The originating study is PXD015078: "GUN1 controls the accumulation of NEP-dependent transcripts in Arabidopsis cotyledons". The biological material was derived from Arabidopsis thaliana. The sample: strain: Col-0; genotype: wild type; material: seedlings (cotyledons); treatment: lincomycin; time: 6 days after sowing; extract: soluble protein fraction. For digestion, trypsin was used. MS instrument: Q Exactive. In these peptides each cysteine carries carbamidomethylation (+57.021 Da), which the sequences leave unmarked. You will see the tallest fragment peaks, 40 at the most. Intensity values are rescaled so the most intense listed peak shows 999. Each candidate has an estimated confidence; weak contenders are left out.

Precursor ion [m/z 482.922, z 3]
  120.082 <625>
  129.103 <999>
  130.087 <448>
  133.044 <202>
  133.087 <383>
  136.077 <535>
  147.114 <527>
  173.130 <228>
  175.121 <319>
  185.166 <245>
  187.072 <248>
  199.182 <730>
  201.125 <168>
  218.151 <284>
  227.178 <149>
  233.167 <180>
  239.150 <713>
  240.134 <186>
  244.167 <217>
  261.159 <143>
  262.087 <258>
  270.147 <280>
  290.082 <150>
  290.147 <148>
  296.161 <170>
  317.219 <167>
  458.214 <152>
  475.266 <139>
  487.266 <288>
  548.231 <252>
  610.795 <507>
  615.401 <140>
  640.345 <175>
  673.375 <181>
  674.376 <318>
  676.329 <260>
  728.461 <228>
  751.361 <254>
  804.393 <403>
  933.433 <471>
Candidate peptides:
1. IISSIEQKEES[Formyl]R: 90%
Modified residues: formylation on S11 | Theoretical neutral mass: 1445.7362 Da | Bonds covered: 7 of 11 | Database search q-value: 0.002
Annotated peaks:
  120.082 <625> [unknown]
  129.103 <999> [unknown]
  130.087 <448> [unknown]
  133.044 <202> [unknown]
  133.087 <383> [unknown]
  136.077 <535> [unknown]
  147.114 <527> [unknown]
  173.130 <228> [unknown]
  175.121 <319> [y1]
  185.166 <245> [unknown]
  187.072 <248> [unknown]
  199.182 <730> [a2]
  201.125 <168> [unknown]
  218.151 <284> [unknown]
  227.178 <149> [b2]
  233.167 <180> [unknown]
  239.150 <713> [unknown]
  240.134 <186> [unknown]
  244.167 <217> [unknown]
  261.159 <143> [unknown]
  262.087 <258> [unknown]
  270.147 <280> [unknown]
  290.082 <150> [unknown]
  290.147 <148> [y2]
  296.161 <170> [unknown]
  317.219 <167> [unknown]
  458.214 <152> [y7-H2O++]
  475.266 <139> [unknown]
  487.266 <288> [unknown]
  548.231 <252> [y4]
  610.795 <507> [y10++]
  615.401 <140> [unknown]
  640.345 <175> [unknown]
  673.375 <181> [unknown]
  674.376 <318> [unknown]
  676.329 <260> [y5]
  728.461 <228> [unknown]
  751.361 <254> [unknown]
  804.393 <403> [y6]
  933.433 <471> [y7]